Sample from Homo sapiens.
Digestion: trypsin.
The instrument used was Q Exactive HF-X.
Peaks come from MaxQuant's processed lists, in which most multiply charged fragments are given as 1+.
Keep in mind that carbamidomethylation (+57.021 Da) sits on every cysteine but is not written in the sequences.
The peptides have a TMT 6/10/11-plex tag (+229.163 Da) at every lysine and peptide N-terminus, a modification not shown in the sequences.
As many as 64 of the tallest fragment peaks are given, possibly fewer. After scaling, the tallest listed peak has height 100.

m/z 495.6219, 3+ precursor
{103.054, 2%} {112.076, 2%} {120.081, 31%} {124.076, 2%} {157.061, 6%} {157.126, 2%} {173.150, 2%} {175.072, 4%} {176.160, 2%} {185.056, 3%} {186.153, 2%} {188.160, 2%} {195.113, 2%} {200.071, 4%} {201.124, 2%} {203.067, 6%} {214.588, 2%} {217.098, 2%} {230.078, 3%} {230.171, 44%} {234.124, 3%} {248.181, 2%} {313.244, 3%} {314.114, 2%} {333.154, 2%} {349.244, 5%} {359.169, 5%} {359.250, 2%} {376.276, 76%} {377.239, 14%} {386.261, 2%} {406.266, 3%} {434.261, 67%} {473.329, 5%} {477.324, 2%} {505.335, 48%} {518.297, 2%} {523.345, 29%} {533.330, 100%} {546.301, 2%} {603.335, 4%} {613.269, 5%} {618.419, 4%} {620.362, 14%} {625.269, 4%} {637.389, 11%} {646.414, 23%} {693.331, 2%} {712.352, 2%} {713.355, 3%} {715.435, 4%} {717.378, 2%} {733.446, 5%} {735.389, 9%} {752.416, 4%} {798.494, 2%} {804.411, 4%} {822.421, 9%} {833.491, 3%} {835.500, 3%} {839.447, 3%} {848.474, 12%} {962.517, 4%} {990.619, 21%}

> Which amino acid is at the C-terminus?
Lysine (K).

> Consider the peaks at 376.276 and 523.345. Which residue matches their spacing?
The peaks are 147.069 apart, matching phenylalanine (F) with residue mass 147.068.

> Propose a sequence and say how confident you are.
FGVLSDNFK, 0.99

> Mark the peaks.
imm F 120.081
internal-SD-CO 175.072
internal-SD-H2O 185.056
internal-LS 201.124
internal-SD 203.067
internal-DN 230.078
cleaved tag 230.171
a1 349.244
y1-NH3 359.250
y1 376.276
b1 377.239
a2 406.266
b2 434.261
a3 505.335
y2 523.345
b3 533.330
y8-NH3²⁺ 546.301
a4 618.419
y3-NH3 620.362
y3 637.389
b4 646.414
b5-H2O 715.435
b5 733.446
y4-NH3 735.389
y4 752.416
y5-NH3 822.421
y5 839.447
b6 848.474
b7 962.517

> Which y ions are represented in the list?
y1, y2, y3, y4 and y5.

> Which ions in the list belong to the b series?
b1, b2, b3, b4, b5, b6 and b7.

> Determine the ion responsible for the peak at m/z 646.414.
Identity of m/z 646.414: b4 - the first 4 residues (FGVL), charge 1+.

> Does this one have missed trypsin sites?
Missed sites: 0.